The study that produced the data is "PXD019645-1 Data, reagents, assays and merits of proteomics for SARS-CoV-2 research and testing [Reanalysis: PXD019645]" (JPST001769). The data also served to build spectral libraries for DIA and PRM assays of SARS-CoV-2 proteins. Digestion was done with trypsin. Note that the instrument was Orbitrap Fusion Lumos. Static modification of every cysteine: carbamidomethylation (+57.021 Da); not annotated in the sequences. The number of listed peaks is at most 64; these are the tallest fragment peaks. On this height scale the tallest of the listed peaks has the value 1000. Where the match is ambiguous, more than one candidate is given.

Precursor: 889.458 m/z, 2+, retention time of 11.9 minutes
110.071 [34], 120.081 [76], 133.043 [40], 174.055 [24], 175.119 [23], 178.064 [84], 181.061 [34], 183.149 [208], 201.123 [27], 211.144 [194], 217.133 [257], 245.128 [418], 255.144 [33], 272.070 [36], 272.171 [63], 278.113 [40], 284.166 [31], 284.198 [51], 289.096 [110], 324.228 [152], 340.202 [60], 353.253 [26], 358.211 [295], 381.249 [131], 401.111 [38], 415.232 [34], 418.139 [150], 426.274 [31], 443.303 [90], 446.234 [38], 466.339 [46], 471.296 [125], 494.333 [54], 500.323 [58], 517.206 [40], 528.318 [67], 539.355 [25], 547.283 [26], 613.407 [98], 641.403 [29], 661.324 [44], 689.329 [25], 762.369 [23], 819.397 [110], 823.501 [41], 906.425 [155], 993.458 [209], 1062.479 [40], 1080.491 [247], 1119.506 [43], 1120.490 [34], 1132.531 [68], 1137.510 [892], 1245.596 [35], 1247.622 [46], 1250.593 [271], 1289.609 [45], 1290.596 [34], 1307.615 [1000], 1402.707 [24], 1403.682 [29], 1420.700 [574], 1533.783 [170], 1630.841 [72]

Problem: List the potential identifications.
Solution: FPILGLGSSSGTNTSSPR (prob. 99%)

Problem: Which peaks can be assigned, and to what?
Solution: [(120.081, "F immonium"), (175.119, "y1"), (183.149, "int. PI-CO"), (211.144, "int. PI"), (217.133, "a2"), (245.128, "b2"), (255.144, "y2-NH3"), (272.171, "y2"), (284.198, "int. ILG"), (324.228, "int. PIL"), (340.202, "b3-H2O"), (358.211, "b3"), (381.249, "int. PILG"), (443.303, "a4"), (446.234, "y4"), (471.296, "b4"), (494.333, "int. PILGL"), (500.323, "a5"), (528.318, "b5"), (547.283, "y5"), (613.407, "a6"), (641.403, "b6"), (661.324, "y6"), (762.369, "y7"), (819.397, "y8"), (906.425, "y9"), (993.458, "y10"), (1062.479, "y11-H2O"), (1080.491, "y11"), (1119.506, "y12-H2O"), (1120.490, "y12-NH3"), (1137.510, "y12"), (1250.593, "y13"), (1289.609, "y14-H2O"), (1290.596, "y14-NH3"), (1307.615, "y14"), (1403.682, "y15-NH3"), (1420.700, "y15"), (1533.783, "y16"), (1630.841, "y17")]

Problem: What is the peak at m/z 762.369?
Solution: It is y7 at m/z 762.369: the last 7 residues (TNTSSPR), charge 1+.